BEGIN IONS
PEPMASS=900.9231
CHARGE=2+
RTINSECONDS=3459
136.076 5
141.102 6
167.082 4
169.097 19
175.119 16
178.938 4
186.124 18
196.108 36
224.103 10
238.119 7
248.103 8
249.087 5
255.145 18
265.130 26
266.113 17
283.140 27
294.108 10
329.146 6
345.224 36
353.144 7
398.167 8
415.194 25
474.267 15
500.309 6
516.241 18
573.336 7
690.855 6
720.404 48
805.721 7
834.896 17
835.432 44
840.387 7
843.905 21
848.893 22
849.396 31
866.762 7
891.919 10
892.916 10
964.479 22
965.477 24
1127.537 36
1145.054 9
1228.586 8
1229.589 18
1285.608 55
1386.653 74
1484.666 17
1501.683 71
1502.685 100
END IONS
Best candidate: [Carbamidomethyl]-NKDTGTYEDFVEGLR (70%); else NK[Carbamidomethyl]DTGTYEDFVEGLR (20%)
The site of the modification is ambiguous.
Organism: Mus musculus
What each peak is, taking the likeliest candidate:
136.076	Imm-Y
175.119	y1
283.140	b2-NH3
345.224	y3
398.167	b3-NH3
415.194	b3
474.267	y4
516.241	b4
573.336	y5
720.404	y6
835.432	y7
891.919	parent-H2O++
964.479	y8
965.477	y8 isotope
1127.537	y9
1228.586	y10
1285.608	y11
1386.653	y12
1484.666	y13-NH3
1501.683	y13
1502.685	y13 isotope

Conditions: The sample is from Mus musculus. Conditions of this sample: material: soleus muscle fiber sarcoplasm, laser-microdissected; extract: tryptic digest. Enzymatic digestion was performed using trypsin. The mass spectrometer was Q Exactive.